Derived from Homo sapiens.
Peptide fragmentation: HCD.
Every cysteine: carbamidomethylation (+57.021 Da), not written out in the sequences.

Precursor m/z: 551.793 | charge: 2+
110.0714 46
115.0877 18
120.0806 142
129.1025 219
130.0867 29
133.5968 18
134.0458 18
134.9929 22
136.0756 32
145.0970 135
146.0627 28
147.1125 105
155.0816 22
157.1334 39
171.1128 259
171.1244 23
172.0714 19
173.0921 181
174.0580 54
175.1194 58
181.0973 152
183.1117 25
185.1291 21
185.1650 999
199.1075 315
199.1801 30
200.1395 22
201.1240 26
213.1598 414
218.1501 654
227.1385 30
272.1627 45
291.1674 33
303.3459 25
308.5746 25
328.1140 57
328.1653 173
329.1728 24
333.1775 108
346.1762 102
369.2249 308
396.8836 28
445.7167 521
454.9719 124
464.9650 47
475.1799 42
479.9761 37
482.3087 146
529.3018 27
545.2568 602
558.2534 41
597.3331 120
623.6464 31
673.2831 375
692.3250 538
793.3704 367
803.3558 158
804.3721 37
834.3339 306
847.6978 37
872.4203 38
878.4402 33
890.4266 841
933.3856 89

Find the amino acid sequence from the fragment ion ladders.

The precursor ion (m/z 551.793, charge 2+) has a neutral mass of 1101.571 Da.

The y series goes from the C-terminus, and its starting value is water plus a proton (19.018):
y1 147.1125: +128.0947 = K
y2 218.1501: +71.0376 = A
y3 333.1775: +115.0274 = D
y5 545.2568: +212.0793 = maybe D + P; order not shown
y6 692.3250: +147.0682 = F
y7 793.3704: +101.0454 = T
y8 890.4266: +97.0562 = P
Gap from the last y ion to MH+: 212.15 = maybe L/I + V; order not shown

Partial sequence: <212.15>PTF<212.0793>DAK.

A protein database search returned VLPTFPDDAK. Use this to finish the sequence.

212.15 Da is VL, whose residues add up to 212.152.
212.0793 Da is PD, whose residues add up to 212.080.
Whole peptide: calculated 1101.571 Da, measured 1101.571.

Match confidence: almost certain
Interpreted peaks:
* 120.0806 = imm. F
* 129.1025 = y1-H2O
* 130.0867 = y1-NH3
* 147.1125 = y1
* 171.1128 = internal-PT-CO
* 181.0973 = internal-PT-H2O
* 185.1650 = a2
* 199.1075 = internal-PT
* 200.1395 = y2-H2O
* 201.1240 = y2-NH3
* 213.1598 = b2
* 218.1501 = y2
* 328.1140 = internal-PDD
* 328.1653 = internal-PTF-H2O
* 333.1775 = y3
* 346.1762 = internal-PTF
* 445.7167 = y8 2+
* 475.1799 = internal-FPDD
* 545.2568 = y5
* 558.2534 = internal-PTFPD
* 673.2831 = internal-PTFPDD
* 692.3250 = y6
* 793.3704 = y7
* 872.4203 = y8-H2O
* 890.4266 = y8